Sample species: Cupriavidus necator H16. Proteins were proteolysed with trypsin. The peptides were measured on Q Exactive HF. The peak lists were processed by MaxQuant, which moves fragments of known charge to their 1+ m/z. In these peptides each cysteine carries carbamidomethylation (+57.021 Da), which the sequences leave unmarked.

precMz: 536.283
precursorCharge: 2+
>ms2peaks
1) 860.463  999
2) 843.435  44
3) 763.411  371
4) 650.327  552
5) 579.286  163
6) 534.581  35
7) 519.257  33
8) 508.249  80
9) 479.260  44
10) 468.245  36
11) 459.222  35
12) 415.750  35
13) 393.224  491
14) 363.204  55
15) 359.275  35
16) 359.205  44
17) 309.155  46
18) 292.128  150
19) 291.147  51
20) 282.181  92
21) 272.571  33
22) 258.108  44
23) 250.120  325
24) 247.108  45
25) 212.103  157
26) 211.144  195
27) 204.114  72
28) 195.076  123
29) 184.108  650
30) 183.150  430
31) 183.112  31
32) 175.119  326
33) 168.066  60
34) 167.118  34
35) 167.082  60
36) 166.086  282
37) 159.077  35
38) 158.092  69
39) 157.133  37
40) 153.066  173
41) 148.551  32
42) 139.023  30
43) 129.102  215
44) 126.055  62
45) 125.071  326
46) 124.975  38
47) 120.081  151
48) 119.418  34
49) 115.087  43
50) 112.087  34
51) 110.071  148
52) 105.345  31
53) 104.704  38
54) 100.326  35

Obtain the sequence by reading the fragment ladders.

The precursor at m/z 536.283 with charge 2+ has a neutral mass of 1070.551 Da.

y-ion series, C-terminus onward, starting at 19.018 (water plus a proton):
y1 175.119: +156.101 = R
y3 393.224: +218.105 = possibly A + F (order not shown)
y4 508.249: +115.025 = D
y5 579.286: +71.037 = A
y6 650.327: +71.041 = A
y7 763.411: +113.084 = L/I
y8 860.463: +97.052 = P
MH+ exceeds the last y ion by 211.10, corresponding to possibly N + P (order not shown)

b series, N-terminal end first, starting from the mass of a proton (1.007):
b2 212.103: +211.096 = possibly N + P (order not shown)
b3 309.155: +97.052 = P

Together the steps give <211.096>PLAAD<218.105>R, with each open stretch written as its mass. Any L could be I.

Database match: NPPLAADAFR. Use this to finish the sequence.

211.096 Da is NP, whose residues add up to 211.096.
218.105 Da is AF, whose residues add up to 218.106.
Its calculated mass is 1070.551 Da, and the precursor gives 1070.551.

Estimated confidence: 99%
Peaks accounted for:
m/z 175.119: y1
m/z 393.224: y3
m/z 508.249: y4
m/z 579.286: y5
m/z 650.327: y6
m/z 763.411: y7
m/z 860.463: y8
m/z 479.260: y9^2
m/z 212.103: b2
m/z 309.155: b3
m/z 158.092: y1-NH3
m/z 843.435: y8-NH3
m/z 195.076: b2-NH3
m/z 291.147: b3-H2O
m/z 292.128: b3-NH3
m/z 184.108: a2
m/z 183.150: internal PL-CO
m/z 211.144: internal PL
m/z 258.108: internal AAD
m/z 282.181: internal PLA
m/z 468.245: internal PLAAD
m/z 112.087: imm(R-NH3)
m/z 120.081: imm(F)